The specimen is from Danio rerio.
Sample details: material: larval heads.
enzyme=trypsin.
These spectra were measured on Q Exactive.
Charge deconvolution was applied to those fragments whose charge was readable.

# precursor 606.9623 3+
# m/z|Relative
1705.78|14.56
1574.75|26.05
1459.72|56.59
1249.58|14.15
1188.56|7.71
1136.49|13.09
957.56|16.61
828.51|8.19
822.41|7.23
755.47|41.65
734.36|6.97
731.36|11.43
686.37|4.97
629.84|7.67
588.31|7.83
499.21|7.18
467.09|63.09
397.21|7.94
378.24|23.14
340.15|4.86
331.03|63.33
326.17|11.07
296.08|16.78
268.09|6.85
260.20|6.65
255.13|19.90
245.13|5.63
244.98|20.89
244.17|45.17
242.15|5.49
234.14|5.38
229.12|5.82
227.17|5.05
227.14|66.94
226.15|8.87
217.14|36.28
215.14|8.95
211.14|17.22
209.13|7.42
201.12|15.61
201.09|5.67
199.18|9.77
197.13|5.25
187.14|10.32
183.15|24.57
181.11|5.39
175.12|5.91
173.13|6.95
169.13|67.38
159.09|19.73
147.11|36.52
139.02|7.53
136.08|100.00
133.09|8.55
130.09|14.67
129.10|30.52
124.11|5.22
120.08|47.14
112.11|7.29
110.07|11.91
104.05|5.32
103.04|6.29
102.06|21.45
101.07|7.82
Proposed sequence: LMDPLLYEYAGTWPK, carrying a sodium ion in place of a proton (+21.982 Da) at an undetermined site (prob. 90%)
Measured neutral mass: 1817.865 Da
Labelled peaks:
147.11  y1
244.17  y2
588.31  y5
822.41  y7
1136.49  y9
1249.58  y10
1459.72  y12
1574.75  y13
1705.78  y14
245.13  b2
129.10  y1-H2O
130.09  y1-NH3
226.15  y2-H2O
227.14  y2-NH3
217.14  a2
326.17  internal-DPL
104.05  imm. M
136.08  imm. Y
159.09  imm. W